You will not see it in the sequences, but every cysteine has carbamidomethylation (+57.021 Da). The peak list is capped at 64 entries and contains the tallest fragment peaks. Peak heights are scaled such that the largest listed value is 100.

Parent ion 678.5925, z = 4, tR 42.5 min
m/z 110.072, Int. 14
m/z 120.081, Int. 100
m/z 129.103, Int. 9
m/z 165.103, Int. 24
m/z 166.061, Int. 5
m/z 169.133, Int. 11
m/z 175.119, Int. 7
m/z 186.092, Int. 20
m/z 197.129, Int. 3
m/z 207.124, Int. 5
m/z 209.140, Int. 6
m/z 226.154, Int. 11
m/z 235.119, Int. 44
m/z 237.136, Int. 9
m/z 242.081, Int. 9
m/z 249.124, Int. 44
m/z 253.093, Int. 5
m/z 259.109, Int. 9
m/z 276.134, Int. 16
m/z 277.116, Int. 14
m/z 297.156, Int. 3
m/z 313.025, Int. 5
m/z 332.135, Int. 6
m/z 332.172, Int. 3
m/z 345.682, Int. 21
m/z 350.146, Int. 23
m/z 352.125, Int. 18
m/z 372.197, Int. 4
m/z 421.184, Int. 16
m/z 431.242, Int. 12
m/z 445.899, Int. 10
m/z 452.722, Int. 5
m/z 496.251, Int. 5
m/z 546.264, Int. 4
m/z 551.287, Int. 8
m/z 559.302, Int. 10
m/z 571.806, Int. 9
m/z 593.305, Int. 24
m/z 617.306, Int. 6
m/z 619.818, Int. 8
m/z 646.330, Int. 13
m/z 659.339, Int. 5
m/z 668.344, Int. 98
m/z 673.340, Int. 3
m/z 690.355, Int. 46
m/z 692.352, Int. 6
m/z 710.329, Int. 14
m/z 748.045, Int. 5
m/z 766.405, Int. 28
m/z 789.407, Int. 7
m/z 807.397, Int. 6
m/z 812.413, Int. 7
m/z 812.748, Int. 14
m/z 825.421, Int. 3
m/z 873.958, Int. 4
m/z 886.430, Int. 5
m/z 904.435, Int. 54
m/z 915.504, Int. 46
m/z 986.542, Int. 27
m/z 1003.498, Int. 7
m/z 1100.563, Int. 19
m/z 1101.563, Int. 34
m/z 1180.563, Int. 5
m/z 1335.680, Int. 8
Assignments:
175.119 y1 +R
496.251 y4 +GYT
593.305 y5 +P
297.156 y5++
690.355 y6 +P
345.682 y6++
915.504 y8 +PK
986.542 y9 +A
1101.563 y10 +D
551.287 y10++
619.818 y11++ +H
1335.680 y12 +P
668.344 y12++
445.899 y12+++
766.405 y14++ +PV
1003.498 y18++
748.045 y20+++ +HV
276.134 b2 +FQ
659.339 y12-H2O++
259.109 b2-NH3
169.133 internal-PV-CO
197.129 internal-PV
207.124 internal-PH-CO
209.140 internal-HV-CO
226.154 internal-PK
235.119 internal-PH
237.136 internal-HV
253.093 internal-HD
332.172 internal-PPH
350.146 internal-PHD
421.184 internal-PHDA
431.242 internal-PPHV
546.264 internal-PVPHD
617.306 internal-PVPHDA
646.330 internal-PHDAPK
110.072 imm(H)
120.081 imm(F)
Best hit: FQPPHVQ[+0.9840]MVDPVPHDAPKPPGYTR
Est. probability: 95%
Modified residues: deamidation on Q7
Calculated mass: 2710.3326 Da
Bond coverage: 13 of 23
Precursor neutral mass: 2710.341 Da
Residues whose order the peaks leave open: F1-Q2, H5-V6, Q7-D10, P11-V12, P17-K18, G21-T23

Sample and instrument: The specimen is from Homo sapiens. Enzyme used for proteolysis: trypsin. Fragment ions were generated by HCD.